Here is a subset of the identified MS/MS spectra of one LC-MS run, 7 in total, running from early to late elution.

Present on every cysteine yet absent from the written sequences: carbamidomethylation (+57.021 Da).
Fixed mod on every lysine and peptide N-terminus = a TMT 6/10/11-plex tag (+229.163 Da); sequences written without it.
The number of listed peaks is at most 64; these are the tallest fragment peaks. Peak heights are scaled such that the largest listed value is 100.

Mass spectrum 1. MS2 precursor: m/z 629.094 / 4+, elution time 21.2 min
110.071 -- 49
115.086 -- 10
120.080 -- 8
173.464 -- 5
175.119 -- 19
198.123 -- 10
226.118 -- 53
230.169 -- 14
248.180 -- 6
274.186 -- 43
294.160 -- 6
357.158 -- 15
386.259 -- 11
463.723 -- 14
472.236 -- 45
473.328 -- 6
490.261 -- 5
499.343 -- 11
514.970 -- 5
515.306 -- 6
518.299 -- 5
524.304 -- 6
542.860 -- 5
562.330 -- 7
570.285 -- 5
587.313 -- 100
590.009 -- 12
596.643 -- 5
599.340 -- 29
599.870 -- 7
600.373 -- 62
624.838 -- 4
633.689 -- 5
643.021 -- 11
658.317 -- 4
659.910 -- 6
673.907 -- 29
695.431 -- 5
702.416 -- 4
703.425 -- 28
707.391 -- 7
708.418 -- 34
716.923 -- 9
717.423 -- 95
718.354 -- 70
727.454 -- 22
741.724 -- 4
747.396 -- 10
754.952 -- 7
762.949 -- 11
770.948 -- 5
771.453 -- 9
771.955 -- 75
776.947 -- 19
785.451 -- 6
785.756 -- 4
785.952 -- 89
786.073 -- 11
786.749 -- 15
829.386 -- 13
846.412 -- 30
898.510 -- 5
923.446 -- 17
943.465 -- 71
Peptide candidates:
1. GVIIDKDFSHPQMPSEVR (99%)
Ion assignments: y1 +R 175.119 | y2 +V 274.186 | y4 +SE 490.261 | y5 +P 587.313 | y5++ 294.160 | y6 +M 718.354 | y7 +Q 846.412 | y8 +P 943.465 | y8++ 472.236 | b2 +GV 386.259 | b3 +I 499.343 | b5 +ID 727.454 | b6++ +K 542.860 | b7++ +D 600.373 | b8++ +F 673.907 | b9++ +S 717.423 | b10++ +H 785.952 | b10+++ 524.304 | b12++ +PQ 898.510 | b12+++ 599.340 | b13+++ +M 643.021 | b16+++ +PSE 747.396 | y5-NH3 570.285 | y7-NH3 829.386 | y8-NH3++ 463.723 | b9-H2O++ 708.418 | b10-H2O++ 776.947 | parent-NH3++++ 624.838 | int PQ-CO 198.123 | int PQ 226.118 | int PQM 357.158 | int KDFS 707.391 | H immonium 110.071 | F immonium 120.080 | tag ion 230.169

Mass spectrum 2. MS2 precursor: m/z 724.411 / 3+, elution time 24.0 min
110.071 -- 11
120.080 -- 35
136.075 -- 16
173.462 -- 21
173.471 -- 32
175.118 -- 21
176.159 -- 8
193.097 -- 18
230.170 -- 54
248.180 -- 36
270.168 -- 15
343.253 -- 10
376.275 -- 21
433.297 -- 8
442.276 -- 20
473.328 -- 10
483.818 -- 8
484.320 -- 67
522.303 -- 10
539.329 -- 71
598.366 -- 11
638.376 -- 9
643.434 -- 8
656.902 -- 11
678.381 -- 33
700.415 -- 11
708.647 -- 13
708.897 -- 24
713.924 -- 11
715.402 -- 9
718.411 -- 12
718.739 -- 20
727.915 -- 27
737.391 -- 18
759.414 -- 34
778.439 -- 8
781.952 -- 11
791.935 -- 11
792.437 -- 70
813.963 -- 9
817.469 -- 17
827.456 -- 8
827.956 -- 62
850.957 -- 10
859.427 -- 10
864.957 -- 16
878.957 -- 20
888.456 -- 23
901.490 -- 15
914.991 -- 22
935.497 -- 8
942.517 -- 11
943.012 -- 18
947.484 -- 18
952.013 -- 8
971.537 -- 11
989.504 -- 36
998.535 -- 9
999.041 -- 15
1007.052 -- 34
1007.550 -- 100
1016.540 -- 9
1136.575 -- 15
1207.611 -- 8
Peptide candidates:
1. IQAKNGLESYAYSLR (90%)
Ion assignments: y1 +R 175.118 | y7 859.427 | y13++ 850.957 | y14++ +Q 914.991 | b1 +I 343.253 | b8++ 656.902 | b9++ +S 700.415 | b10++ +Y 781.952 | b11++ +A 817.469 | b13++ +YS 942.517 | b14++ +L 999.041 | parent-H2O+++ 718.411 | parent-NH3+++ 718.739 | Y immonium 136.075 | tag ion 230.170 | b13++ isotope 943.012

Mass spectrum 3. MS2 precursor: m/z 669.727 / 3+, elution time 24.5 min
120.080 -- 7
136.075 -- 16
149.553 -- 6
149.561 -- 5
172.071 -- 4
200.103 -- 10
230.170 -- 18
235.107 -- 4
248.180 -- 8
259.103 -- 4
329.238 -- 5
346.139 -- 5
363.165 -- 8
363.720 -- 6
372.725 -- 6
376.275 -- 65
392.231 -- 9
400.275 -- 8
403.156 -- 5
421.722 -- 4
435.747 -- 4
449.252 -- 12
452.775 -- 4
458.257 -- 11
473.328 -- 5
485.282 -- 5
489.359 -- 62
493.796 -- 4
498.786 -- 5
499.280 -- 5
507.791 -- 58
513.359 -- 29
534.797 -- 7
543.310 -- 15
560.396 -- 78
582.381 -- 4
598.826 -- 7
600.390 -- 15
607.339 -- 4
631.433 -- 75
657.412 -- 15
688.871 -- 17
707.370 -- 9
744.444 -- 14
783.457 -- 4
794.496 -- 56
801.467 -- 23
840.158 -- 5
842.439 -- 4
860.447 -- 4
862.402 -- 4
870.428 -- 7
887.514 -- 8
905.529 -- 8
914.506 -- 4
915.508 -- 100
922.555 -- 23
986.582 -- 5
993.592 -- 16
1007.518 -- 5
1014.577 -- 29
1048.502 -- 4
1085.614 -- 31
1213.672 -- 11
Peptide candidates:
1. VAISGSGNVAQYAALK (99%)
Ion assignments: y1 +K 376.275 | y2 +L 489.359 | y3 +A 560.396 | y4 +A 631.433 | y5 +Y 794.496 | y6 +Q 922.555 | y7 +A 993.592 | b1 +V 329.238 | b2 +A 400.275 | b3 +I 513.359 | b4 +S 600.390 | b5 +G 657.412 | b6 +S 744.444 | b7 +G 801.467 | b8 +N 915.508 | b9 +V 1014.577 | b10 +A 1085.614 | b11 +Q 1213.672 | y6-NH3 905.529 | b4-H2O 582.381 | b7-H2O 783.457 | a8 887.514 | a9 986.582 | int GN 172.071 | int AQ 200.103 | int YA 235.107 | int SGN 259.103 | int AQY 363.165 | Y immonium 136.075 | tag ion 230.170

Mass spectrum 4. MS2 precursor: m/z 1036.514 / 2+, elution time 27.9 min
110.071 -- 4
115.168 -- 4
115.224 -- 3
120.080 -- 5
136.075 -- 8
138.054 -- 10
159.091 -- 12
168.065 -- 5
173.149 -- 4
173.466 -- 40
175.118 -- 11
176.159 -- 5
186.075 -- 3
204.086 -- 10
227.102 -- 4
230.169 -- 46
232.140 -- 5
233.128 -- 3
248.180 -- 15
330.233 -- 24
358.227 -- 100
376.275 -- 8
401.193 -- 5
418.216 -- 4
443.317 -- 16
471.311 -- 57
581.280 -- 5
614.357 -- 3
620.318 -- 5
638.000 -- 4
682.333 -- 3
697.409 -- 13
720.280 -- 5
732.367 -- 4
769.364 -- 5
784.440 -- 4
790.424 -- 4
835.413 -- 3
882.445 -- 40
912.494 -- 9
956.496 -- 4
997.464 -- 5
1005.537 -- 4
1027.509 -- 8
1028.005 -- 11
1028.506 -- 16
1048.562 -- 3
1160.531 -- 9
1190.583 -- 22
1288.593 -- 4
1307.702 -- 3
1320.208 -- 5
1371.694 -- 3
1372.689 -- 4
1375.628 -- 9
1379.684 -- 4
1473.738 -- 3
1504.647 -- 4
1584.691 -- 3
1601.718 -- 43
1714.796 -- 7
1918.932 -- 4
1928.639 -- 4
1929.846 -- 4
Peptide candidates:
1. QLPESQYDLSTYWGR (99%)
Ion assignments: y1 +R 175.118 | y2 +G 232.140 | y3 +W 418.216 | y4 +Y 581.280 | y5 +T 682.333 | y6 +S 769.364 | y7 +L 882.445 | y8 +D 997.464 | y9 +Y 1160.531 | y10 +Q 1288.593 | y11 +S 1375.628 | y12 +E 1504.647 | y13 +P 1601.718 | y14 +L 1714.796 | b1 +Q 358.227 | b2 +L 471.311 | b4 +PE 697.409 | b5 +S 784.440 | b6 +Q 912.494 | b8 +YD 1190.583 | y3-NH3 401.193 | y13-NH3 1584.691 | b10-H2O 1372.689 | b11-H2O 1473.738 | a1 330.233 | a2 443.317 | parent-H2O++ 1027.509 | parent-NH3++ 1028.005 | int PE 227.102 | int PESQYD 720.280 | Y immonium 136.075 | W immonium 159.091 | tag ion 230.169 | parent-NH3++ isotope 1028.506

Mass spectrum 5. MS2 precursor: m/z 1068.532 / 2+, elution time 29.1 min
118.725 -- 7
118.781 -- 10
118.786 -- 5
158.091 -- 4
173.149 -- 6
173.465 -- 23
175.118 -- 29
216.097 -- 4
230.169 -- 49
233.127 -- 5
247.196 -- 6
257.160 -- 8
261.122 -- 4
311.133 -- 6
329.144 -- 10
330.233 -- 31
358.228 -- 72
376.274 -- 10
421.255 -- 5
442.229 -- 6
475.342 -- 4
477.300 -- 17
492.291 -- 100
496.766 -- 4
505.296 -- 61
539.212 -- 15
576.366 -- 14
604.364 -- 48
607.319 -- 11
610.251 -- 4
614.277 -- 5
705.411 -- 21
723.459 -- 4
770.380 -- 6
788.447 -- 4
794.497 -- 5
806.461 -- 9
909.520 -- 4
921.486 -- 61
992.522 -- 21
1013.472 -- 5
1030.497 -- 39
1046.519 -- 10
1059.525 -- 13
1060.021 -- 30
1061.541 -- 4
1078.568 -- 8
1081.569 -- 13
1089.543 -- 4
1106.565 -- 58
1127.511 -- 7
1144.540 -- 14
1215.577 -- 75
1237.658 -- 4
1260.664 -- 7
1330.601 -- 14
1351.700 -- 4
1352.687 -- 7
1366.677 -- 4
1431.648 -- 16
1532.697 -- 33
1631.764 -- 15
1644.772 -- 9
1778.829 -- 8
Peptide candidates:
1. QFVTTDANPYYDAFVR (99%)
Ion assignments: y1 +R 175.118 | y3 +FV 421.255 | y4 +A 492.291 | y5 +D 607.319 | y6 +Y 770.380 | y8 +PY 1030.497 | y9 +N 1144.540 | y10 +A 1215.577 | y11 +D 1330.601 | y12 +T 1431.648 | y13 +T 1532.697 | y14 +V 1631.764 | y15 +F 1778.829 | b1 +Q 358.228 | b2 +F 505.296 | b3 +V 604.364 | b4 +T 705.411 | b5 +T 806.461 | b6 +D 921.486 | b7 +A 992.522 | b8 +N 1106.565 | b10 +PY 1366.677 | b12 +YD 1644.772 | y1-NH3 158.091 | y2-NH3 257.160 | y8-NH3 1013.472 | y9-NH3 1127.511 | b5-H2O 788.447 | b8-NH3 1089.543 | a1 330.233 | a2 477.300 | a3 576.366 | a8 1078.568 | parent-H2O++ 1059.525 | parent-NH3++ 1060.021 | int PY-CO 233.127 | int PY 261.122 | int PYYD 539.212 | int PYYDA 610.251 | tag ion 230.169

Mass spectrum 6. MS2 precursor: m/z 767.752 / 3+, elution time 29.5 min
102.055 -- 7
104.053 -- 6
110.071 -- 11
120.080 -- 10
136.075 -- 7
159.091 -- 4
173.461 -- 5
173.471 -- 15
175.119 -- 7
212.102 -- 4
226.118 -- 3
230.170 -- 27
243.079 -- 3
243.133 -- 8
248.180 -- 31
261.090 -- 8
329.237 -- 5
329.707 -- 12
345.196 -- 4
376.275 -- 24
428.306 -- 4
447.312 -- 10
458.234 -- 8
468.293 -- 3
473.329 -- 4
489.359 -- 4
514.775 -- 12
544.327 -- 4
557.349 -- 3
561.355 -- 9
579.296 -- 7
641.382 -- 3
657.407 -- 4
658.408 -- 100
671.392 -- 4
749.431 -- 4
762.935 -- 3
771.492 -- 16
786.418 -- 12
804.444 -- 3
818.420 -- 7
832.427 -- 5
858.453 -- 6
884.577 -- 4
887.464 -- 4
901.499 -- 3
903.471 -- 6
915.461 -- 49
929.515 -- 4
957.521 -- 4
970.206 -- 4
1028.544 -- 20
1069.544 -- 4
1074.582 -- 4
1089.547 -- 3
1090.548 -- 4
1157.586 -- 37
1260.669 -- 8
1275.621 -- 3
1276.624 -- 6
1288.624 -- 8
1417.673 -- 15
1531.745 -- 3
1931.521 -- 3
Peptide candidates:
1. VVENDELEMEIIPNAK (99%)
Ion assignments: y1 +K 376.275 | y2 +A 447.312 | y3 +N 561.355 | y4 +P 658.408 | y4++ 329.707 | y5 +I 771.492 | y6 +I 884.577 | b1 +V 329.237 | b2 +V 428.306 | b3 +E 557.349 | b4 +N 671.392 | b5 +D 786.418 | b6 +E 915.461 | b7 +L 1028.544 | b8 +E 1157.586 | b9 +M 1288.624 | b10 +E 1417.673 | y3-NH3 544.327 | y4-NH3 641.382 | a6 887.464 | int PN 212.102 | int EM-H2O 243.079 | int EL 243.133 | int EM 261.090 | E immonium 102.055 | M immonium 104.053 | tag ion 230.170

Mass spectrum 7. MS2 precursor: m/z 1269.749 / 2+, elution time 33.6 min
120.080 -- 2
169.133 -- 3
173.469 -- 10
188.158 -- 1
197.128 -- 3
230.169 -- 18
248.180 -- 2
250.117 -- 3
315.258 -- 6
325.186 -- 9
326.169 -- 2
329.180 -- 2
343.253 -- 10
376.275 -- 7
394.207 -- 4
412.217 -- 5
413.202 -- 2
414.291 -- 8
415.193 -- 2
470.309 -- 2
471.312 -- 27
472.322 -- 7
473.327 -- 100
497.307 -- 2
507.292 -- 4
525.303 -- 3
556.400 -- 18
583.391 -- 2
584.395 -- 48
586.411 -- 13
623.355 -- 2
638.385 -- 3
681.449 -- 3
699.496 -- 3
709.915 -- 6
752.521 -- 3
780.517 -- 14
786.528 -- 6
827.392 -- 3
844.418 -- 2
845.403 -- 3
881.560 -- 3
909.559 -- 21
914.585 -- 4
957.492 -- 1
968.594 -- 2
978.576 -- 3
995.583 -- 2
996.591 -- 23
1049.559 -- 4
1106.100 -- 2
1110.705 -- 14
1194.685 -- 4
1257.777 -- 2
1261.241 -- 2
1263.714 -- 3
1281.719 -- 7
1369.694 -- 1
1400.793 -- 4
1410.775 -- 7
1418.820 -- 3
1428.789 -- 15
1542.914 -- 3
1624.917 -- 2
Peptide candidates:
1. IAGLPVESPTSFPVQSLIPK (99%)
Ion assignments: y1 +K 376.275 | y2 +P 473.327 | y3 +I 586.411 | y4 +L 699.496 | y5 +S 786.528 | y6 +Q 914.585 | y8 +PV 1110.705 | y9 +F 1257.777 | y12 +PTS 1542.914 | b1 +I 343.253 | b2 +A 414.291 | b3 +G 471.312 | b4 +L 584.395 | b5 +P 681.449 | b6 +V 780.517 | b7 +E 909.559 | b8 +S 996.591 | b10 +PT 1194.685 | b11 +S 1281.719 | b12 +F 1428.789 | b14 +PV 1624.917 | b8-H2O 978.576 | b11-H2O 1263.714 | b12-H2O 1410.775 | a1 315.258 | a4 556.400 | a6 752.521 | a7 881.560 | a8 968.594 | a12 1400.793 | parent-NH3++ 1261.241 | int PV-CO 169.133 | int PV 197.128 | int PVQ 325.186 | int PVE 326.169 | int QSL 329.180 | int PVQS 412.217 | int PVES 413.202 | int PVQSL 525.303 | int PVQSLI 638.385 | F immonium 120.080 | tag ion 230.169

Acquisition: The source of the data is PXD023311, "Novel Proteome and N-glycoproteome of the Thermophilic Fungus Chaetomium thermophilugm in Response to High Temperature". Organism(s): Thermochaetoides thermophila. Sample conditions: strain: CGMCC 3.17990; material: mycelium; medium: CCM medium; time: 3 days growth; temperature: 30, 50 and 55 °C mixed in one TMT set; fraction: 6. Proteolysis: trypsin. Fragment spectra were generated by HCD and measured on Q Exactive Plus.